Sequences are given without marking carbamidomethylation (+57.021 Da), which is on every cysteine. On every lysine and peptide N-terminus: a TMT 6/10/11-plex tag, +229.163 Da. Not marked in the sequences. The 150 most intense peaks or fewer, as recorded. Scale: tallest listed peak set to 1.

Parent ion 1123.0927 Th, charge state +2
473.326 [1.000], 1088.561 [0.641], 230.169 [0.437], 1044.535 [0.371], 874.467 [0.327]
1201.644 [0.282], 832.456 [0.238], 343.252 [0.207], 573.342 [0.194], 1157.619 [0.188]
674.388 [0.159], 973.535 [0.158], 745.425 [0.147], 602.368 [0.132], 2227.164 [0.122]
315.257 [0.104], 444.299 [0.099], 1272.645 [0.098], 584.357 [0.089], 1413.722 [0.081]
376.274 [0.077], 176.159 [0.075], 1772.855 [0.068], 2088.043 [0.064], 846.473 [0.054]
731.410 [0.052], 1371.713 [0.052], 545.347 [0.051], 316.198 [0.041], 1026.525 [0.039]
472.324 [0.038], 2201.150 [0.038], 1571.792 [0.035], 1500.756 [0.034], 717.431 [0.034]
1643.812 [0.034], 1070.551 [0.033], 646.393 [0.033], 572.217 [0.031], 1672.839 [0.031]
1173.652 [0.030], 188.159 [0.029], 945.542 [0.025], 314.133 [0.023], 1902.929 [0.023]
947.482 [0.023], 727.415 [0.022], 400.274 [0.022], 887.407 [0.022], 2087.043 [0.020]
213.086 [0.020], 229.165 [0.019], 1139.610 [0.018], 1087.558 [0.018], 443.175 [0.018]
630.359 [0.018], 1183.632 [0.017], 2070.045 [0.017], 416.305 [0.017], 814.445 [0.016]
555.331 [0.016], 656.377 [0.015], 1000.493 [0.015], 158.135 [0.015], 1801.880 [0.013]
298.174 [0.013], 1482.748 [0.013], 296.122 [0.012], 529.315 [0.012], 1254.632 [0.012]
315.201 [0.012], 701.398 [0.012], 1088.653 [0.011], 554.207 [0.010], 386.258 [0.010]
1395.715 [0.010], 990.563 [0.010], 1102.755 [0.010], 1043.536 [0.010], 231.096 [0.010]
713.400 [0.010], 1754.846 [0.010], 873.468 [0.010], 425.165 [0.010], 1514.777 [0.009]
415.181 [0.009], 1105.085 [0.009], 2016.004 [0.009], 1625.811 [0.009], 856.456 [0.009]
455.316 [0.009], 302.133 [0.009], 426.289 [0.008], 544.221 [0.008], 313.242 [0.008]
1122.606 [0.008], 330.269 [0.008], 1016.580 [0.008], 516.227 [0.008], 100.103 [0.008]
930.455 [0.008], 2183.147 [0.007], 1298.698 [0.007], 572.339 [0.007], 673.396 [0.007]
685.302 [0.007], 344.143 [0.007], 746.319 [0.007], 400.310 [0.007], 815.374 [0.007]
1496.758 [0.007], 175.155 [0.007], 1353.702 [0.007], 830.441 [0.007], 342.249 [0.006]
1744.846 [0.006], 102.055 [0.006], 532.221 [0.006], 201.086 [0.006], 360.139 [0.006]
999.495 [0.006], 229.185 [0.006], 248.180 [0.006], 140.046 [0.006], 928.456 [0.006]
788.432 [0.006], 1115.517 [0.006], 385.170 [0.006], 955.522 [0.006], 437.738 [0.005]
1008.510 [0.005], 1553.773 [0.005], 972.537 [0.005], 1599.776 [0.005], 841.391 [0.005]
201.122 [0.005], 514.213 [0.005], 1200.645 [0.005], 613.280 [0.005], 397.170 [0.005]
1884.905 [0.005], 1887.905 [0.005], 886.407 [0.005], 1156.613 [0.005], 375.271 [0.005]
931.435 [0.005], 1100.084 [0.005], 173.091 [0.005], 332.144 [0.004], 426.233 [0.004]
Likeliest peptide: LTETAEVDLPDTEEPK (confidence 99%)
Modifications: only the fixed ones
Chemical formula: C92[13C]8H163N19[15N]2O36
Theoretical neutral mass: 2244.1779 Da
Precursor mass error: -3.1 ppm
Bond coverage: 15 of 15
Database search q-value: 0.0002
Residues the ladder does not order: none
Annotation: 102.06 -> imm(E), 173.09 -> internal TA, 201.09 -> internal AE, 213.09 -> internal PD, 230.17 -> intact tag, 231.10 -> internal TE, 296.12 -> internal PDT-H2O, 302.13 -> internal ETA, 314.13 -> internal PDT, 315.26 -> a1, 332.14 -> internal TET, 343.25 -> b1, 344.14 -> internal EVD, 360.14 -> internal TEE, 376.27 -> y1, 415.18 -> internal AEVD, 416.31 -> a2, 426.29 -> b2-H2O, 443.18 -> internal PDTE, 444.30 -> b2, 455.32 -> y2-H2O, 473.33 -> y2, 545.35 -> a3, 555.33 -> b3-H2O, 572.22 -> internal PDTEE, 573.34 -> b3, 584.36 -> y3-H2O, 602.37 -> y3, 646.39 -> a4, 656.38 -> b4-H2O, 674.39 -> b4, 713.40 -> y4-H2O, 717.43 -> a5, 727.42 -> b5-H2O, 731.41 -> y4, 745.43 -> b5, 814.45 -> y5-H2O, 832.46 -> y5, 846.47 -> a6, 856.46 -> b6-H2O, 874.47 -> b6, 930.46 -> y6-NH3, 945.54 -> a7, 947.48 -> y6, 955.52 -> b7-H2O, 973.54 -> b7, 1026.53 -> y7-H2O, 1044.54 -> y7, 1070.55 -> b8-H2O, 1088.56 -> b8, 1139.61 -> y8-H2O, 1157.62 -> y8, 1173.65 -> a9, 1183.63 -> b9-H2O, 1201.64 -> b9, 1254.63 -> y9-H2O, 1272.65 -> y9, 1298.70 -> b10, 1353.70 -> y10-H2O, 1371.71 -> y10, 1395.72 -> b11-H2O, 1413.72 -> b11, 1482.75 -> y11-H2O, 1496.76 -> b12-H2O, 1500.76 -> y11, 1514.78 -> b12, 1553.77 -> y12-H2O, 1571.79 -> y12, 1625.81 -> b13-H2O, 1643.81 -> b13, 1672.84 -> y13, 1754.85 -> b14-H2O, 1772.86 -> b14, 1801.88 -> y14, 1884.91 -> y15-H2O, 1902.93 -> y15

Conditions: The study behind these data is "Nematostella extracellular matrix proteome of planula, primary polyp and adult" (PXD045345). The origin of the sample is Nematostella vectensis. Conditions of this sample: material: decellularized mesoglea (extracellular matrix). Digestion was done with trypsin. Measurements were performed with Q Exactive as the instrument.